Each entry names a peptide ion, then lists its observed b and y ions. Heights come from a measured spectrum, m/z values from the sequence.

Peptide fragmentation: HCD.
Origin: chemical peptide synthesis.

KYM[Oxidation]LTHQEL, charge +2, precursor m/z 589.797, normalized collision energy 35
132.10: 352 = y1 / 261.14: 22 = y2 /
292.17: 159 = b2 / 389.20: 125 = y3 /
395.70: 432 = b6 2+ / 439.20: 100 = b3 /
459.73: 1000 = b7 2+ / 524.25: 674 = b8 2+ /
525.75: 15 = y8 2+ / 526.26: 497 = y4 /
552.29: 98 = b4 / 627.31: 310 = y5 /
653.33: 195 = b5 / 740.39: 148 = y6 /
790.39: 902 = b6 / 887.43: 195 = y7 /
918.45: 67 = b7 / 1050.49: 185 = y8

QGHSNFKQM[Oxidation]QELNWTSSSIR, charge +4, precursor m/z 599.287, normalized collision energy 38
175.12: 273 = y1 / 186.09: 51 = b2 /
288.20: 42 = y2 / 323.15: 65 = b3 /
375.24: 127 = y3 / 462.27: 297 = y4 /
524.22: 17 = b5 / 532.28: 14 = y9 2+ /
537.74: 38 = b9 2+ / 549.30: 1000 = y5 /
650.35: 459 = y6 / 666.29: 19 = b11 2+ /
671.29: 61 = b6 / 691.33: 18 = y17 3+ /
722.84: 21 = b12 2+ / 799.38: 14 = b7 /
836.43: 96 = y7 / 950.47: 38 = y8

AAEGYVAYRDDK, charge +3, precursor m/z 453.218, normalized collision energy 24
143.08: 273 = b2 / 147.11: 38 = y1 /
262.14: 112 = y2 / 272.12: 29 = b3 /
348.67: 14 = y5 2+ / 377.17: 9 = y3 /
384.19: 90 = y6 2+ / 433.72: 60 = y7 2+ /
515.25: 56 = y8 2+ / 533.27: 15 = y4 /
543.76: 443 = y9 2+ / 606.27: 13 = b11 2+ /
608.29: 1000 = y10 2+ / 643.80: 278 = y11 2+ /
696.33: 24 = y5 / 767.37: 54 = y6 /
825.38: 17 = b8 / 866.44: 22 = y7

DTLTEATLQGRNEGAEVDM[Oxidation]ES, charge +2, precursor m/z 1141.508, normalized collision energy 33
217.08: 1000 = b2 / 330.17: 374 = b3 /
382.13: 655 = y3 / 431.21: 678 = b4 /
497.15: 692 = y4 / 560.26: 278 = b5 /
596.22: 188 = y5 / 631.29: 349 = b6 /
732.34: 200 = b7 / 1186.61: 409 = b11 /
1300.65: 214 = b12 / 1309.53: 524 = y12 /
1429.69: 235 = b13 / 1437.59: 212 = y13 /
1557.75: 194 = b15

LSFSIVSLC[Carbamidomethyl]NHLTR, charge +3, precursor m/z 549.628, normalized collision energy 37
175.12: 276 = y1 / 201.12: 570 = b2 /
276.17: 144 = y2 / 348.19: 38 = b3 /
389.25: 115 = y3 / 400.70: 136 = y6 2+ /
457.24: 142 = y7 2+ / 500.75: 365 = y8 2+ /
526.31: 143 = y4 / 550.29: 366 = y9 2+ /
640.35: 227 = y5 / 650.35: 43 = y11 2+ /
800.38: 597 = y6 / 913.47: 287 = y7 /
1000.50: 1000 = y8 / 1099.57: 445 = y9 /
1212.65: 32 = y10

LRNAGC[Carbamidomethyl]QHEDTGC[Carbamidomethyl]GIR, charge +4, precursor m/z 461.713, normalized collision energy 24
144.61: 8 = y2 2+ / 173.12: 37 = y3 2+ /
175.12: 111 = y1 / 228.14: 17 = b4 2+ /
253.13: 207 = y4 2+ / 256.65: 34 = b5 2+ /
270.19: 8 = b2 / 281.64: 44 = y5 2+ /
288.20: 88 = y2 / 332.17: 16 = y6 2+ /
336.67: 32 = b6 2+ / 345.22: 1000 = y3 /
384.24: 38 = b3 / 394.51: 42 = b10 3+ /
428.19: 72 = b11 3+ / 447.20: 101 = b12 3+ /
469.22: 22 = b8 2+ / 505.26: 472 = y4 /
512.29: 36 = b5 / 522.73: 10 = y9 2+ /
533.75: 69 = b9 2+ / 562.28: 185 = y5 /
577.59: 25 = y15 3+ / 591.26: 397 = b10 2+ /
641.78: 294 = b11 2+ / 663.32: 17 = y6 /
666.77: 40 = y11 2+ / 670.29: 703 = b12 2+ /
672.32: 9 = b6 / 695.29: 31 = y12 2+ /
750.31: 35 = b13 2+ / 778.35: 8 = y7 /
778.82: 21 = b14 2+ / 800.38: 11 = b7 /
937.44: 10 = b8